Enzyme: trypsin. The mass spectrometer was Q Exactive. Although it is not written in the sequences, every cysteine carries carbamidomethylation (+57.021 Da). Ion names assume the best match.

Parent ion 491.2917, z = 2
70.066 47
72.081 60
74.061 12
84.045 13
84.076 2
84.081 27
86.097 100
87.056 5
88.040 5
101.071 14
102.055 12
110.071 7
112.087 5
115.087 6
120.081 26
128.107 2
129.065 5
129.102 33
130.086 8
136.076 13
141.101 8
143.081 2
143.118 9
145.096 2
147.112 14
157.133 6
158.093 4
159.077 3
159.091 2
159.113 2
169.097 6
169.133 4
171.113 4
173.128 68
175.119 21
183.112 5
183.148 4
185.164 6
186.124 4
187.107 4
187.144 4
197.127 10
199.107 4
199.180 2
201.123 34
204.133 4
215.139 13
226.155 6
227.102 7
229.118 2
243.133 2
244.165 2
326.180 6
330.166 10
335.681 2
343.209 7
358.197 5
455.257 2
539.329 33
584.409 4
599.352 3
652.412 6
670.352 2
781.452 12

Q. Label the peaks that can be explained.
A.
70.066 imm(P)
72.081 imm(V)
74.061 a1
84.045 imm(E-H2O)
86.097 imm(L/I)
102.055 imm(E)
112.087 imm(R-NH3)
141.101 internal PA-CO
158.093 y1-NH3
169.097 internal PA
169.133 internal PV-CO
173.128 a2
175.119 y1
183.112 b2-H2O
197.127 internal PV
201.123 b2
215.139 internal EL-CO
229.118 internal VE
243.133 internal EL
326.180 y3-NH3
330.166 b3
343.209 y3
539.329 y5
652.412 y6
781.452 y7

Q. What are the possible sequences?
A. TVELPVPAR
Estimated probability: 0.98
Also possible: nothing close

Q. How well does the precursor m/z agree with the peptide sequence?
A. The error is +3.4 ppm, given a calculated m/z of 491.2900.

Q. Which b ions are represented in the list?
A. b2 and b3.